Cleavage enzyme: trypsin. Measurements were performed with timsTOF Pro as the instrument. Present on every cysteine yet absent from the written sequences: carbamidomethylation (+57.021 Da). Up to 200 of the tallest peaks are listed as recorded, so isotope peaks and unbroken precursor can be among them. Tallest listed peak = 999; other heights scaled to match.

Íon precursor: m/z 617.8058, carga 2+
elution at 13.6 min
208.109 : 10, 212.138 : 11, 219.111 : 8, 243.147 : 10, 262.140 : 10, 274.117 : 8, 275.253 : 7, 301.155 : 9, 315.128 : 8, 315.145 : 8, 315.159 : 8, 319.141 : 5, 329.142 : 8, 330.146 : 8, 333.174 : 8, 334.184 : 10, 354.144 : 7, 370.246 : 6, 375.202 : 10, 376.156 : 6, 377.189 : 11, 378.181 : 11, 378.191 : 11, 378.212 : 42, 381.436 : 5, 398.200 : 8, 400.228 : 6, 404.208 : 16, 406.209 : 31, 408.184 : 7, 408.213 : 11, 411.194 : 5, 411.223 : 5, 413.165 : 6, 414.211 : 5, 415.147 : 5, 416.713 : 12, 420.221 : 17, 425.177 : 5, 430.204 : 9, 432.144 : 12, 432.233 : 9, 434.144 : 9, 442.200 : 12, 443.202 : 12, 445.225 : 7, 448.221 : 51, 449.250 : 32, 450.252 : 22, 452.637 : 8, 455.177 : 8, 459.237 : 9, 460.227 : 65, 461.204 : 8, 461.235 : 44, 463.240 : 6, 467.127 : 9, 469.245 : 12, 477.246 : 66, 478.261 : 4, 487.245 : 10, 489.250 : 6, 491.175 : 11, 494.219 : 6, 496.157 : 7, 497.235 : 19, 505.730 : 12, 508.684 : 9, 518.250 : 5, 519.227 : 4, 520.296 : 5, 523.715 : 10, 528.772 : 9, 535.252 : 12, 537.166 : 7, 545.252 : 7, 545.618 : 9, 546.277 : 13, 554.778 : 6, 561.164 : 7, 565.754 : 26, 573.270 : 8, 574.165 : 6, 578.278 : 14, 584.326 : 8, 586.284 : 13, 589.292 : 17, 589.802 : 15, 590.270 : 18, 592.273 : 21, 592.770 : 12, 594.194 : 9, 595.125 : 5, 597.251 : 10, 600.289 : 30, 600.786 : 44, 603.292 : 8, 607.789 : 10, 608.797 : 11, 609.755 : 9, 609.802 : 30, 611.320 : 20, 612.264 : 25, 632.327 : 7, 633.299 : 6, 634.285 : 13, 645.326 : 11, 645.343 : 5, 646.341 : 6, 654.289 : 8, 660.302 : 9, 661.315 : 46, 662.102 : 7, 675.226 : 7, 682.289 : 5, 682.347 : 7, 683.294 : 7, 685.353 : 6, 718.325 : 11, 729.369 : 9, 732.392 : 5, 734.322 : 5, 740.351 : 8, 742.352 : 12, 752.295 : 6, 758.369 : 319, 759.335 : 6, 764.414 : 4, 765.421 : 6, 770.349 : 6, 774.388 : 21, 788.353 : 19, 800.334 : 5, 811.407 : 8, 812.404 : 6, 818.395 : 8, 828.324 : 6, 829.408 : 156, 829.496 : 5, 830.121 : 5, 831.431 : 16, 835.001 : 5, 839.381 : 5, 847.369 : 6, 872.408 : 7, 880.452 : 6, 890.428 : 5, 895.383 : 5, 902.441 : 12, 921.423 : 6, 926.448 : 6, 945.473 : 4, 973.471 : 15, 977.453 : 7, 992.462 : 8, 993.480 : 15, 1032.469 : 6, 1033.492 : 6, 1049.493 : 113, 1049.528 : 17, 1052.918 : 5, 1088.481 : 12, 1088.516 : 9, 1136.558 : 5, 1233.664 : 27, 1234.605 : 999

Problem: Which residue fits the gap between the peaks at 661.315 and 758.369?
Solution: The spacing of 97.054 matches proline (P), whose residue mass is 97.053.

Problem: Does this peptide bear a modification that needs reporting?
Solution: The answer is no.

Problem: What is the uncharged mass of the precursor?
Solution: Result 1233.597 Da; calc: (m/z − 1.00728) × 2.

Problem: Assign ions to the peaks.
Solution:
| m/z | ion |
|---|---|
| 262.140 | y_2 +DK |
| 333.174 | y_3 +A |
| 404.208 | y_4 +A |
| 590.270 | y_6 +EG |
| 661.315 | y_7 +A |
| 758.369 | y_8 +P |
| 829.408 | y_9 +A |
| 992.462 | y_10 +Y |
| 1049.493 | y_11 +G |
| 589.292 | y_12++ +K |
| 243.147 | b_3 +GKG |
| 406.209 | b_4 +Y |
| 477.246 | b_5 +A |
| 645.326 | b_7 +PA |
| 774.388 | b_8 +E |
| 902.441 | b_10 +GA |
| 973.471 | b_11 +A |
| 487.245 | b_11++ |
| 1088.481 | b_12 +D |
| 740.351 | y_8-H2O |
| 811.407 | y_9-H2O |
| 1032.469 | y_11-NH3 |
| 459.237 | b_5-H2O |
| 460.227 | b_5-NH3 |
| 443.202 | b_10-NH3++ |
| 378.212 | a_4 |
| 449.250 | a_5 |
| 945.473 | a_11 |
| 608.797 | parent-H2O++ |
| 1234.605 | parent |
| 315.128 | int GAAD |
| 420.221 | int KGYA |
| 497.235 | int PAEGAA |
| 812.404 | y_9-H2O isotope |

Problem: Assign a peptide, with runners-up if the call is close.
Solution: GKGYAPAEGAADK - 0.99

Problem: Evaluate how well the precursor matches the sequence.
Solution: The theoretical value, m/z 617.8068, yields a relative error of -1.6 ppm.